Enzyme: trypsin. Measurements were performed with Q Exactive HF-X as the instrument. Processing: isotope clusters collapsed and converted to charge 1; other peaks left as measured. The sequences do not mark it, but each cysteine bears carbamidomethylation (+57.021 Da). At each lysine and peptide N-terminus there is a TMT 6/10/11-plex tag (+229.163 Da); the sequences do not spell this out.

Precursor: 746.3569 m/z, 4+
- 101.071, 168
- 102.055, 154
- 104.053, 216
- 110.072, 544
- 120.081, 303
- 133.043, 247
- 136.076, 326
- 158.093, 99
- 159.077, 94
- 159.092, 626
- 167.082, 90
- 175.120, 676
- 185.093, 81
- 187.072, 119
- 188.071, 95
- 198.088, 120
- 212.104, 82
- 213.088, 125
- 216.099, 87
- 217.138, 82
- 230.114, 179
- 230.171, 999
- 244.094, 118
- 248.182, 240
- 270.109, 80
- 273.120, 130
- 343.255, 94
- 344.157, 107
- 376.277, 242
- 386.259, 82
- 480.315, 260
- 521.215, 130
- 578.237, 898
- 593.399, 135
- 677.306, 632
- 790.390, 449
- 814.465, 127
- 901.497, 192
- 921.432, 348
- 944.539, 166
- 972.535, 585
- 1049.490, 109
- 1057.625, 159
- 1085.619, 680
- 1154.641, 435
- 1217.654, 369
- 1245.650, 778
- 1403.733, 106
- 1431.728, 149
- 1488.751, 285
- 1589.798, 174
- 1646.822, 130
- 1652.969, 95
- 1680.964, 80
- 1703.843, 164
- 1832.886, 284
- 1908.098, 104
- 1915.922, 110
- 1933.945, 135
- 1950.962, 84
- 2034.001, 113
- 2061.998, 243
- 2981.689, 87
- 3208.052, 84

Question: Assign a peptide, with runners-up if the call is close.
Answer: REEAVSALCWGTGGETQMLVGCADR
Confidence: very strong, 99%
Next best: n/a

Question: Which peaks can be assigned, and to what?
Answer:
101.07,immonium Q
102.06,immonium E
104.05,immonium M
133.04,immonium C(cam)
158.09,y1-NH3
159.08,int SA
159.09,immonium W
175.12,y1
187.07,int GE
198.09,int GTG-H2O
212.10,int TQ-H2O
216.10,int GTG
230.11,int TQ
230.17,intact tag
244.09,int GGE
273.12,y2-NH3
344.16,y3-NH3
521.22,y4
578.24,y5
677.31,y6
790.39,y7
814.47,b5
901.50,b6
921.43,y8
944.54,a7
972.54,b7
1049.49,y9
1057.63,a8
1085.62,b8
1217.65,a9
1245.65,b9
1403.73,a10
1431.73,b10
1488.75,b11
1589.80,b12
1646.82,b13
1703.84,b14
1832.89,b15
1915.92,b16-H2O
1933.95,b16
2034.00,a17
2062.00,b17

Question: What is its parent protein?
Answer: WD repeat-containing protein 74 (WDR74, Q6RFH5), residues 41 to 65.

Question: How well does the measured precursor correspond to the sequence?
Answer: Calculated m/z 746.3572 implies an error of -0.4 ppm.

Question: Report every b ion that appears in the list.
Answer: b5, b6, b7, b8, b9, b10, b11, b12, b13, b14, b15, b16 and b17.